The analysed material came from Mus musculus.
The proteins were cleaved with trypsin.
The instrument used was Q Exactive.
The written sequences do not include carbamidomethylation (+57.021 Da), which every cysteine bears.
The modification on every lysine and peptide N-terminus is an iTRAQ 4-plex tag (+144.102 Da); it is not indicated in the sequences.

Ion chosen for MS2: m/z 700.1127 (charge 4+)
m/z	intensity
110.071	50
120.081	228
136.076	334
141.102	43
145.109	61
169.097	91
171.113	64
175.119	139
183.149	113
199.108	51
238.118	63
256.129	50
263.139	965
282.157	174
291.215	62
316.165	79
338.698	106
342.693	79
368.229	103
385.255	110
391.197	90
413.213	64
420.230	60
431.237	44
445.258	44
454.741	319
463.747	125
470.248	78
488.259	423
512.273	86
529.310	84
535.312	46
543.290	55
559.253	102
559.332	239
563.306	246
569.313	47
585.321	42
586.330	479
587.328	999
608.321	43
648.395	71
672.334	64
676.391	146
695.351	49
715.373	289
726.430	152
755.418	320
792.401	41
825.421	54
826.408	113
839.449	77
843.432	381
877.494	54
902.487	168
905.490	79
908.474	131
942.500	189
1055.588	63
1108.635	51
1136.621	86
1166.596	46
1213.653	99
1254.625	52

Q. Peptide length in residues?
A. Residue count: 27.

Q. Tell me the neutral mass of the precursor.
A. M = (m/z − 1.00728) × 4 = 2796.422 Da.

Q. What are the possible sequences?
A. AGGTGVPAFYTPTGYGTLVQEGGSPIR, probability 99%

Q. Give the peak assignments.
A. 120.081 immonium F; 136.076 immonium Y; 141.102 internal PA-CO; 145.109 cleaved tag; 169.097 internal PA; 171.113 internal TP-CO; 175.119 y1; 199.108 internal TP; 238.118 internal PTG-H2O; 256.129 internal PTG; 316.165 internal PAF; 368.229 y3-NH3; 385.255 y3; 413.213 y8-H2O++; 431.237 b4; 470.248 b5-H2O; 488.259 b5; 529.310 y5; 559.332 a6; 569.313 b6-H2O; 586.330 y6; 587.328 b6; 715.373 y7; 755.418 b8; 825.421 y8-H2O; 826.408 y8-NH3; 843.432 y8; 902.487 b9; 942.500 y9; 1055.588 y10; 1166.596 b11; 1213.653 y12; 1254.625 y25-NH3++

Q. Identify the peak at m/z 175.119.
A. At m/z 175.119 the ion is y1, which denotes the last residue (R), charge 1+.

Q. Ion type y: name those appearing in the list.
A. y1, y3, y5, y6, y7, y8, y9, y10 and y12.

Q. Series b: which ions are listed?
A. b4, b5, b6, b8, b9 and b11.